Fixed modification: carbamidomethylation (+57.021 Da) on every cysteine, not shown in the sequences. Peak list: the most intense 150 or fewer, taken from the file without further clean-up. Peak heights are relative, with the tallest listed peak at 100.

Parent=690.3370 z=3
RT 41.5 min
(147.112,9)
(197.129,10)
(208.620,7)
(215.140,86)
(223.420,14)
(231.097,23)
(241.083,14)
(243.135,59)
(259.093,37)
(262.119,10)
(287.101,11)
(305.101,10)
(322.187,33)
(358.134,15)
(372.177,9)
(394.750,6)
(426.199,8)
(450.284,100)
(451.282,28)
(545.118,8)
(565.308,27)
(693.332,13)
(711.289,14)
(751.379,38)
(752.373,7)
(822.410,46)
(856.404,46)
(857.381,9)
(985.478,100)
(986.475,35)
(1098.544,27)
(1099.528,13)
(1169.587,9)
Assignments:
y3+: 450.284
y8+: 985.478
a2+: 215.140
b2+: 243.135
y7+: 822.410
y6+: 751.379
EE internal: 259.093
y8+ M+1: 986.475
y4+: 565.308
y9+: 1098.544
EE-CO internal: 231.097
GDNA internal: 358.134
EE-H2O internal: 241.083
GDN internal: 287.101
b3+: 372.177
y10+: 1169.587
y1+: 147.112
Proposed peptide: IEEELGDNAIYAGEN[+0.9840]FRK
Posterior probability: 98%
PTMs: deamidation on N15 | Mass error: +6.9 ppm | From protein: Enolase (SMACR_00379, A0A8S8ZQ61) | Residues: 417-434 | Measured neutral mass: 2067.989 Da

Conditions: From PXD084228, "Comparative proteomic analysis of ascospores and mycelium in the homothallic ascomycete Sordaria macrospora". Sample organism: Sordaria macrospora. Sample conditions: genotype: wild type; medium: SWG medium. For digestion, trypsin was used. The peptide ions were fragmented by HCD; the mass spectrometer was Q Exactive HF.